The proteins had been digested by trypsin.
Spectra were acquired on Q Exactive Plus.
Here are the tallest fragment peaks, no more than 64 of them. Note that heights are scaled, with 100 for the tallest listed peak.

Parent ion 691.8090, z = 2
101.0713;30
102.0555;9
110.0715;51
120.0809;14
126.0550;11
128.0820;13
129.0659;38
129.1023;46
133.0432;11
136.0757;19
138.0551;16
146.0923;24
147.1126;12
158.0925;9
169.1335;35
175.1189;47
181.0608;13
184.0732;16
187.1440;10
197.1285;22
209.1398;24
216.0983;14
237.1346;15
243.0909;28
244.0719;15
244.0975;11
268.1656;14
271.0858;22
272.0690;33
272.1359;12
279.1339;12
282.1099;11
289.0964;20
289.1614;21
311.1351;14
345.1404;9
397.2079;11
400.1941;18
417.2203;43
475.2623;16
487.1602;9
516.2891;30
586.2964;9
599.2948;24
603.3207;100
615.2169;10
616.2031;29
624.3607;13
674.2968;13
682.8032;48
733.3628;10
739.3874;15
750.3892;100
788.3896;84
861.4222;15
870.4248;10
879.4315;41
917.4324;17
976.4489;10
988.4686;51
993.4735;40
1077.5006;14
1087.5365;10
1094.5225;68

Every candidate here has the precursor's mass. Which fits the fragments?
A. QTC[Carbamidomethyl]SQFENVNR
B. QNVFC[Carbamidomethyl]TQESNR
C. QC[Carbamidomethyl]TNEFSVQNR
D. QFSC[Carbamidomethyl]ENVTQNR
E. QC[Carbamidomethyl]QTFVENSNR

Which one? C, QC[Carbamidomethyl]TNEFSVQNR.

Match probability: 99%
Ion assignments: a1 (101.0713), immonium E (102.0555), immonium F (120.0809), immonium C(cam) (133.0432), y1-NH3 (158.0925), y1 (175.1189), internal TN (216.0983), b2-H2O (271.0858), b2-NH3 (272.0690), y2-NH3 (272.1359), b2 (289.0964), y2 (289.1614), internal TNE (345.1404), y3-NH3 (400.1941), y3 (417.2203), b4-NH3 (487.1602), y4 (516.2891), y5-NH3 (586.2964), y5 (603.3207), b5-H2O (615.2169), b5-NH3 (616.2031), prec-H2O^2+ (682.8032), y6-NH3 (733.3628), y6 (750.3892), y7-H2O (861.4222), y7 (879.4315), y8-NH3 (976.4489), y8 (993.4735), y9-NH3 (1077.5006), y9 (1094.5225)